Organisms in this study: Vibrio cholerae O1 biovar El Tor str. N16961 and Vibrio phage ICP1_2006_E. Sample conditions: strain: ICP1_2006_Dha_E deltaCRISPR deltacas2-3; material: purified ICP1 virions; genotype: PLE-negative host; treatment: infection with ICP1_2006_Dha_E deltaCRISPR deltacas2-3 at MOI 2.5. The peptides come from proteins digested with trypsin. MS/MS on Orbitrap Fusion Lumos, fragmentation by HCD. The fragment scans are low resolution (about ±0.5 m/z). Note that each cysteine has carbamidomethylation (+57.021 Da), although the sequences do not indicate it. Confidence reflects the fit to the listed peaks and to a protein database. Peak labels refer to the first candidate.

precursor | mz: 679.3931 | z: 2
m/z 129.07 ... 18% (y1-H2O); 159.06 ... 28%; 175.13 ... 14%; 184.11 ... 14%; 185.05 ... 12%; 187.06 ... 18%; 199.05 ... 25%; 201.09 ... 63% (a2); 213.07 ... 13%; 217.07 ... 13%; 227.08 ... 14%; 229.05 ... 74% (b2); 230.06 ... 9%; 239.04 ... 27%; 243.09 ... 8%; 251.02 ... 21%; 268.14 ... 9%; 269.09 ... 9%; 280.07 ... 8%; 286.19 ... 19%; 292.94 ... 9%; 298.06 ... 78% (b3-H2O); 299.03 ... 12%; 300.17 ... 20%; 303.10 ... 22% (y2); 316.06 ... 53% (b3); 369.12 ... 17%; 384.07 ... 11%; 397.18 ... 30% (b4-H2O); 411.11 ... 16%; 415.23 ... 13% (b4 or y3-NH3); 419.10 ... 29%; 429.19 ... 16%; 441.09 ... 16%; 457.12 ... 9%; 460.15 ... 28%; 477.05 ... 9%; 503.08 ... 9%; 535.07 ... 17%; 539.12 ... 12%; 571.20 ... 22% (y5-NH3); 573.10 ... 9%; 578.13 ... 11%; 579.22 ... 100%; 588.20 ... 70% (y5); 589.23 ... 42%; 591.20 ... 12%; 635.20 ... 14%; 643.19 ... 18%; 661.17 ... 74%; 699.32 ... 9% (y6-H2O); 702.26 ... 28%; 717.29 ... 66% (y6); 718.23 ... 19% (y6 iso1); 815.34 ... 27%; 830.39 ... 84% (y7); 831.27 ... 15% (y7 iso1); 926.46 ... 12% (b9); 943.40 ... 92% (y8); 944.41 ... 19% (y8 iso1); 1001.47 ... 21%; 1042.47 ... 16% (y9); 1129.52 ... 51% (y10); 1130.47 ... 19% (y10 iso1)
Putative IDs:
  VESVLIEGVERK [very strong]
PTMs: none
Precursor error: +7.6 ppm
Share of listed intensity explained: 50%
Precursor neutral mass: 1356.772 Da
Residues the ladder does not order: V1-E2, G8-V9, R11-K12